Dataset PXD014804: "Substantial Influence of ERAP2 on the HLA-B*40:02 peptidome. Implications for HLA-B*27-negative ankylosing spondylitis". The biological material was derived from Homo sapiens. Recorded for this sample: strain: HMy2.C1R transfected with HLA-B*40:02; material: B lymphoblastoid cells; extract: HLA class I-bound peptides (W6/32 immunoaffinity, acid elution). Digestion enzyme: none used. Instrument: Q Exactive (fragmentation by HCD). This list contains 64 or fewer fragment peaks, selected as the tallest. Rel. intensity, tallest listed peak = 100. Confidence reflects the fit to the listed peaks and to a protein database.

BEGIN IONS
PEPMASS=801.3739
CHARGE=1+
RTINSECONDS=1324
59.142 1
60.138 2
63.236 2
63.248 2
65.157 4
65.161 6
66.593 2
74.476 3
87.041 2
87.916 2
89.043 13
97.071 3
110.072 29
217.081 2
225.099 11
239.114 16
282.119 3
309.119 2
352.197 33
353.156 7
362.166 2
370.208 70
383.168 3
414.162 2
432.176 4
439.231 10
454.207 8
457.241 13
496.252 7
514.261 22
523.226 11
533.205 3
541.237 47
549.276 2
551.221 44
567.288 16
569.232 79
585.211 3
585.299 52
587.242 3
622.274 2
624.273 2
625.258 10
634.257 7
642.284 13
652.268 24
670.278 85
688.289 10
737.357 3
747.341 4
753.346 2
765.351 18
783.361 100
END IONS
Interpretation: SEAGSHTL
Certainty: fairly confident
Next best: SEAGSHTI (doubtful)
Chemical formula: C32H52N10O14 | Theoretical neutral mass: 800.3664 Da | Matched intensity: 84% | Measured neutral mass: 800.367 Da
Peak identities for the leading candidate: 370.208 y(3)+, 457.241 y(4)+, 514.261 y(5)+, 585.299 y(6)+, 217.081 b(2)+, 432.176 b(5)+, 569.232 b(6)+, 670.278 b(7)+, 352.197 y(3)-H2O+, 439.231 y(4)-H2O+, 496.252 y(5)-H2O+, 567.288 y(6)-H2O+, 414.162 b(5)-H2O+, 551.221 b(6)-H2O+, 652.268 b(7)-H2O+, 541.237 a(6)+, 642.284 a(7)+, 783.361 precursor-H2O+, 225.099 int. SH, 239.114 int. HT, 282.119 int. GSH, 353.156 int. AGSH, 383.168 int. GSHT, 110.072 H immonium